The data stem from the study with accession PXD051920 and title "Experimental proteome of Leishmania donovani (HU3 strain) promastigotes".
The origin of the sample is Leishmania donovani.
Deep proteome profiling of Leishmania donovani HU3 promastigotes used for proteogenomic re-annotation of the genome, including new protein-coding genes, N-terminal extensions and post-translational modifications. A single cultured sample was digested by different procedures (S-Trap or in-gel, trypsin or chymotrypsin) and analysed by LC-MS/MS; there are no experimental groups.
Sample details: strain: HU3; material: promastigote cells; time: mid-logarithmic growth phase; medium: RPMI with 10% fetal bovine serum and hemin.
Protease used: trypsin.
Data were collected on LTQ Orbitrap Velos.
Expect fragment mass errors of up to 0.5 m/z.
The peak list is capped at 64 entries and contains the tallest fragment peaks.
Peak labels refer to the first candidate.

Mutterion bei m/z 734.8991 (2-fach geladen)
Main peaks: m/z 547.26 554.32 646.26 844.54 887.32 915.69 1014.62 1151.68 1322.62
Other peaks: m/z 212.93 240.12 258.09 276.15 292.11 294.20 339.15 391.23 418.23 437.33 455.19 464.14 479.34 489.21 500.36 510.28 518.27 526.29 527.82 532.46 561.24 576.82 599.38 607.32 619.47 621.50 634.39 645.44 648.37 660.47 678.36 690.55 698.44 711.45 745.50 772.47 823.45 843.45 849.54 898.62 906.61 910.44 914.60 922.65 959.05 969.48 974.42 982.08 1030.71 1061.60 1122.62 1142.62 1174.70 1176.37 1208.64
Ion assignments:
y2: 276.15
y4: 418.23
y5: 547.26
y6: 646.26
y7: 745.50
y8: 844.54
y9: 915.69
y10: 1014.62
y11: 1151.68
y11++: 576.82
y12: 1208.64
b4: 455.19
b5: 554.32
b8: 823.45
b9: 922.65
b11: 1122.62
b13: 1322.62
y2-H2O: 258.09
y9-NH3: 898.62
b4-H2O: 437.33
b6-H2O: 607.32
a5: 526.29
Candidate peptides:
* YPGHVAVVVEAAEK, 99%
Modified residues: none; Chemical formula: C67H105N17O20; Calculated mass: 1467.7722 Da; Mass error: +7.8 ppm; Bonds covered: 12 of 13; Precursor neutral mass: 1467.784 Da